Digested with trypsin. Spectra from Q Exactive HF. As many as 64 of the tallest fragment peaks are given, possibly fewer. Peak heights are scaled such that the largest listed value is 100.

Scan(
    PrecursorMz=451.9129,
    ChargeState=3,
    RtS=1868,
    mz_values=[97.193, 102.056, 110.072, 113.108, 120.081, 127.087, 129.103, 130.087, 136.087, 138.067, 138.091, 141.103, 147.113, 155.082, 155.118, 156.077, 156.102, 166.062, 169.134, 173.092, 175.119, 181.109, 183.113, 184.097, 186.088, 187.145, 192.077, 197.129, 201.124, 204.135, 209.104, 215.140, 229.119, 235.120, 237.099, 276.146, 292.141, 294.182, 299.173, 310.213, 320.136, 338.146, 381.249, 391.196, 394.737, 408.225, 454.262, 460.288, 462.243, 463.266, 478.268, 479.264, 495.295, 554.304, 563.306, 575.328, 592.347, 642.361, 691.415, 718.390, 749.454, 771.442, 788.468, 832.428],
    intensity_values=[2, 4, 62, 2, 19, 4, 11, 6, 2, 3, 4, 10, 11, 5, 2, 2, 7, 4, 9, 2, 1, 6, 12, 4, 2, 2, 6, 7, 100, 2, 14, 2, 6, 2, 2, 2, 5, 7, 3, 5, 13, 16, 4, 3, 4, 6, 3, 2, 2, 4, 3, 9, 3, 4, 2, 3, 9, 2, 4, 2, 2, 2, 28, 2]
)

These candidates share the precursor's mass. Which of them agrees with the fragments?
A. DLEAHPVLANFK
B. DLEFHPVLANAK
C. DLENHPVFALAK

A
b and y ion matches: 11 for A, 3 for B and 3 for C.

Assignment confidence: 99%
Assigned peaks:
* 201.124 = a2
* 110.072 = Imm-H
* 788.468 = y7
* 120.081 = Imm-F
* 338.146 = int(EAH)
* 209.104 = int(AH)
* 320.136 = int(EAH-H2O)
* 129.103 = y1-H2O
* 147.113 = y1
* 592.347 = y5
* 479.264 = y4
* 169.134 = int(PV-CO)
* 197.129 = int(PV)
* 294.182 = y2
* 130.087 = y1-NH3
* 229.119 = b2
* 408.225 = y3
* 181.109 = int(AH-CO)
* 310.213 = int(PVL)
* 691.415 = y6
* 381.249 = int(PVLA)
* 394.737 = y7 2+
* 554.304 = y10-H2O 2+
* 463.266 = y8 2+
* 102.056 = Imm-E
* 495.295 = int(PVLAN)
* 299.173 = int(LAN)
* 391.196 = y3-NH3
* 186.088 = int(AN)
* 642.361 = int(PVLANF)
* 235.120 = int(HP)
* 771.442 = y7-NH3
* 563.306 = y10 2+